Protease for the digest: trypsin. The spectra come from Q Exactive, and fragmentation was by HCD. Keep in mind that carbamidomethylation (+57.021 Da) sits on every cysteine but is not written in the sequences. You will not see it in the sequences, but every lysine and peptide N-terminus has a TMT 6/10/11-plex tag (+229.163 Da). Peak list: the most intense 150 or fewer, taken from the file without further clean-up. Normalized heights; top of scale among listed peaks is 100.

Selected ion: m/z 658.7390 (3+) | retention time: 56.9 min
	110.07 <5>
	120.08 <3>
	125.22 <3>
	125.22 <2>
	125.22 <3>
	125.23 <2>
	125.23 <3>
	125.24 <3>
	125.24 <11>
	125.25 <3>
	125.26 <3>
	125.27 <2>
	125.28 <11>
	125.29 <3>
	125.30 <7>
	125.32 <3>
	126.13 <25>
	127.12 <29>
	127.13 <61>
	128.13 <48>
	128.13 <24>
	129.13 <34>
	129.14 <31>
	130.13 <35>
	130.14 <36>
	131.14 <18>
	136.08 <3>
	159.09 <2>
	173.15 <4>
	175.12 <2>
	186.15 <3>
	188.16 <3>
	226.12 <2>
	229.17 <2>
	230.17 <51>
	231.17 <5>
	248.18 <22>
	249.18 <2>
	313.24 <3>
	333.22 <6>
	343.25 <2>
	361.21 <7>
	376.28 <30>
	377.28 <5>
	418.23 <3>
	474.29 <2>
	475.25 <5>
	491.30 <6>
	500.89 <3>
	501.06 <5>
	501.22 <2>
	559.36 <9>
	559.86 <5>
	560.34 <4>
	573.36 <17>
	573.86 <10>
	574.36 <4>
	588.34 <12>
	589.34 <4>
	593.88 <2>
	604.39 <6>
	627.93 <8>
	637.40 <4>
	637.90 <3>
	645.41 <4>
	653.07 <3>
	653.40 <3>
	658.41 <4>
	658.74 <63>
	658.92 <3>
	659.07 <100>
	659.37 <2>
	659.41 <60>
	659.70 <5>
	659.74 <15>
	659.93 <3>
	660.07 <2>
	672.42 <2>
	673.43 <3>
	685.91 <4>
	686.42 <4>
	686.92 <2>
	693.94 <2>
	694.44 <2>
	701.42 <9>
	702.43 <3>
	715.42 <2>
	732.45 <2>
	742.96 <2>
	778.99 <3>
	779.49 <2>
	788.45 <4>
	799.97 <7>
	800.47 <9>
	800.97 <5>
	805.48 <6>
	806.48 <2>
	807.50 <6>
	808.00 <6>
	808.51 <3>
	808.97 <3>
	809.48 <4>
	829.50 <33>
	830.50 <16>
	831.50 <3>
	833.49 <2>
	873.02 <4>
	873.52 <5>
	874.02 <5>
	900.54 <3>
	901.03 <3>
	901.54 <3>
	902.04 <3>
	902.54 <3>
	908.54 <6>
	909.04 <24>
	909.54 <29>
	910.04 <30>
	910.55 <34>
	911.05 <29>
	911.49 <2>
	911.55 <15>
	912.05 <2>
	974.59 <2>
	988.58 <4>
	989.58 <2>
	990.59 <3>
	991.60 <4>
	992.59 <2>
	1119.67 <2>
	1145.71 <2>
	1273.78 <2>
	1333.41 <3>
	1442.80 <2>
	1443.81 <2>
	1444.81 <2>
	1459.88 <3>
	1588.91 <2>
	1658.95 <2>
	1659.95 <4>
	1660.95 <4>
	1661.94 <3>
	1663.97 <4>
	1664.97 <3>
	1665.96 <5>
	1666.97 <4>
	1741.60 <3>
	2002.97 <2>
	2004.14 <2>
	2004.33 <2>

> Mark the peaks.
126.13 reporter, 127.12 reporter, 127.13 reporter, 128.13 reporter, 128.13 reporter, 129.13 reporter, 129.14 reporter, 130.13 reporter, 130.14 reporter, 131.14 reporter, 230.17 intact tag, 231.17 intact tag isotope, 333.22 a1, 361.21 b1, 376.28 y1, 377.28 y1 isotope, 418.23 b2, 475.25 b3, 491.30 y2, 560.34 a4, 573.36 b7++, 573.86 b7++ isotope, 574.36 b7++ 2nd isotope, 588.34 b4, 589.34 b4 isotope, 593.88 y6++, 604.39 y3, 637.40 y7++, 637.90 y7++ isotope, 653.07 parent-NH3+++, 653.40 parent-NH3+++ isotope, 658.74 parent+++, 659.07 parent+++ isotope, 659.41 parent+++ 2nd isotope, 659.74 parent+++ 3rd isotope, 673.43 a5, 685.91 b9++, 686.42 b9++ isotope, 686.92 b9++ 2nd isotope, 693.94 y8++, 694.44 y8++ isotope, 701.42 b5, 702.43 b5 isotope, 715.42 y4-NH3, 732.45 y4, 778.99 y10++, 779.49 y10++ isotope, 788.45 b6, 799.97 b11++, 800.47 b11++ isotope, 800.97 b11++ 2nd isotope, 807.50 y11++, 808.00 y11++ isotope, 808.51 y11++ 2nd isotope, 829.50 y5, 830.50 y5 isotope, 831.50 y5 2nd isotope, 1145.71 b7, 1273.78 y7

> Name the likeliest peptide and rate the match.
MGGLISKPQLDK (confidence 99%)

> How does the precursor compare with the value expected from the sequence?
By calculation the m/z is 658.7390, which means an error of 0.0 ppm.

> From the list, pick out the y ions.
y1, y2, y3, y4, y5, y6, y7, y8, y10 and y11.

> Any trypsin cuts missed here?
Missed sites: 0.

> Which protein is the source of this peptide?
Aldehyde dehydrogenase 9 family, member A1a, tandem duplicate 1 (ALDH9A1, A0A8C5BB35), residues 337 to 348.